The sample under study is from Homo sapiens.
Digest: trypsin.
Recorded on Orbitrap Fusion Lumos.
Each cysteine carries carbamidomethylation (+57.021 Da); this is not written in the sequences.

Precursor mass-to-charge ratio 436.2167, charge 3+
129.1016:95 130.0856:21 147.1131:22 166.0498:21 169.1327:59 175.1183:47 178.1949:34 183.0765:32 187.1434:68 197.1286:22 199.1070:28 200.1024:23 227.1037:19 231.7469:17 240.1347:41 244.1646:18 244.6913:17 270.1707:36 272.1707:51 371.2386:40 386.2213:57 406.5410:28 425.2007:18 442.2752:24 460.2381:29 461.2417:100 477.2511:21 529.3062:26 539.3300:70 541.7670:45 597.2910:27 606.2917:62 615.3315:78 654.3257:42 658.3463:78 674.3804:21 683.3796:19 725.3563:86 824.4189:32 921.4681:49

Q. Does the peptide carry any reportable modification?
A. No, none to report.

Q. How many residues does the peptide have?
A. 13 amino acid residues.

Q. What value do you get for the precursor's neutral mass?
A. 1305.628 Da, where the mass equals 3 times (m/z − 1.00728).

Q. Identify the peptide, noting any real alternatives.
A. AQGEPVAGHESPK (very high, 99%)

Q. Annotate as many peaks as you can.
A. y9^2 461.2417; y1-18 129.1016; y7 725.3563; y9 921.4681; y6 654.3257; b2-17 183.0765; y8 824.4189; y4 460.2381; y5 597.2910; b2 200.1024; y1 147.1131; y1-17 130.0856; y2 244.1646

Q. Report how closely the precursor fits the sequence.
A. Theoretical m/z = 436.2177, thus error = -2.3 ppm.

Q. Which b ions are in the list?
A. b2.

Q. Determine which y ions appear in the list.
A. y1, y2, y4, y5, y6, y7, y8 and y9.

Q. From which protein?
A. Protein transport protein Sec31A (SEC31A, O94979), residues 789 to 801.